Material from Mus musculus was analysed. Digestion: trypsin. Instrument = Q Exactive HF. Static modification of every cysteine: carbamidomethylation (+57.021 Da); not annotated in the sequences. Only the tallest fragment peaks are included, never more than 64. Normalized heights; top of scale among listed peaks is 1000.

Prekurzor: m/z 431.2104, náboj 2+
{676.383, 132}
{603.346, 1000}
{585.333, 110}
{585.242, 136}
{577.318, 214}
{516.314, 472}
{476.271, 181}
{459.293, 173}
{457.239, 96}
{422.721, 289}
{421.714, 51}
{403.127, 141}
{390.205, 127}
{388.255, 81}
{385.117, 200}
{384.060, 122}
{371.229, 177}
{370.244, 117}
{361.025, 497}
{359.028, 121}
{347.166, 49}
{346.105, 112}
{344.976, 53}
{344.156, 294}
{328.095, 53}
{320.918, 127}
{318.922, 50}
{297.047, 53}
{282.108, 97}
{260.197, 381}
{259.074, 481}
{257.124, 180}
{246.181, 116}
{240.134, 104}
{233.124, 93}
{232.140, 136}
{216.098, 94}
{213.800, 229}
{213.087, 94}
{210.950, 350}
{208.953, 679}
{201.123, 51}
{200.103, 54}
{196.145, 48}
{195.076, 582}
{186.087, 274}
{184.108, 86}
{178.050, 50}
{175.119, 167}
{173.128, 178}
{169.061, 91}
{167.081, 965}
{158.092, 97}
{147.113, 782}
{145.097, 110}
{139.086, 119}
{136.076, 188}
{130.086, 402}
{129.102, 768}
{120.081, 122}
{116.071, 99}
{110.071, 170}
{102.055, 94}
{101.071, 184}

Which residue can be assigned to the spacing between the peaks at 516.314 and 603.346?
The gap amounts to 87.032; the matching residue is serine (S) at residue mass 87.032.

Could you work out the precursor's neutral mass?
In daltons, 860.406, from (m/z − 1.00728) × 2.

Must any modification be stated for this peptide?
Yes, this peptide carries cyclisation to pyroglutamate on the N-terminus and oxidation on M2.

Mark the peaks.
y(1) +K = 147.113; y(2) +I = 260.197; y(3) +Q = 388.255; y(4) +A = 459.293; y(5) +G = 516.314; y(6) +S = 603.346; b(2) +(-17.03)-QM(+15.99) = 259.074; b(3) +S = 346.105; b(4) +G = 403.127; y(1)-H2O = 129.102; y(1)-NH3 = 130.086; y(3)-H2O = 370.244; y(3)-NH3 = 371.229; y(6)-H2O = 585.333; b(2)-CH4SO = 195.076; b(3)-CH4SO = 282.108; b(3)-H2O = 328.095; b(4)-H2O = 385.117; internal-SGA = 216.098; internal-GAQ = 257.124; internal-SGAQ = 344.156; Q immonium = 101.071

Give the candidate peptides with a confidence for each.
(-17.03)-QM(+15.99)SGAQIK
Match probability: 99%

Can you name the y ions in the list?
y1, y2, y3, y4, y5 and y6.

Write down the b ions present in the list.
b2, b3 and b4.